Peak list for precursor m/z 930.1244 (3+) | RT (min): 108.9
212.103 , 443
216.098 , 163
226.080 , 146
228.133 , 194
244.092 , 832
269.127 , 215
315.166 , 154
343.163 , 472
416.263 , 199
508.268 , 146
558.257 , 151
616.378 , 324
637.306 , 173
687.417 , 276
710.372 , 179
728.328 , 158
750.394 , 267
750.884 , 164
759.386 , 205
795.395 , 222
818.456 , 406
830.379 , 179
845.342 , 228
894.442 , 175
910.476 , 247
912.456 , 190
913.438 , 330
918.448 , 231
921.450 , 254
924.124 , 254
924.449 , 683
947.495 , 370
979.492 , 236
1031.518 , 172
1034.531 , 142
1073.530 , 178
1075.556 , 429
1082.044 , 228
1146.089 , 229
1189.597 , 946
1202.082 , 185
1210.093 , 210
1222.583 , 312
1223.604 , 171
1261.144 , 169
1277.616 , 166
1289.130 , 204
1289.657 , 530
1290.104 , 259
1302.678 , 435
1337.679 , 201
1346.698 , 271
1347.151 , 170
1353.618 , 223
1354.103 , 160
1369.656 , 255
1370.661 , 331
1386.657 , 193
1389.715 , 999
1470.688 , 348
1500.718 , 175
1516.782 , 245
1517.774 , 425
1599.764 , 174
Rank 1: PNGTQETILLNHTFNETQIEWFR (99%)
PTMs: none; Chemical formula: C125H186N34O39; Monoisotopic mass: 2787.3616 Da; Precursor error: -3.7 ppm; Explained intensity: 26%; Backbone bonds with an ion: 12 of 22; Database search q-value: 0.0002; Peptide ends: one end was not made by the enzyme; Stretches of unproven order: P1-N2, E6-T7, I8-H12, N15-E16, T17-Q18, W21-R23
Peak labels:
- 508.268: y(3)
- 637.306: y(4)
- 750.394: y(5)
- 979.492: y(7)
- 1222.583: y(9)
- 1369.656: y(10)
- 1470.688: y(11)
- 1146.089: y(18) 2+
- 1210.093: y(19) 2+
- 1289.130: y(21) 2+
- 212.103: b(2)
- 269.127: b(3)
- 728.328: b(7)
- 710.372: b(13) 2+
- 924.124: precursor-H2O 3+
- 924.449: precursor-NH3 3+
- 1370.661: y(10) isotope

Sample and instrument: The sample under study is from Cricetulus griseus. The study asks how lowering culture temperature changes the proteome of a monoclonal antibody-producing CHO-K1 cell line. Shake-flask cultures were grown at 37 °C, and after 48 h some flasks were shifted to 31 °C while the others stayed at 37 °C. Cells were sampled for label-free LC-MS/MS proteomics. The peptides result from digestion with trypsin. How were the spectra acquired? On Orbitrap Eclipse, using HCD.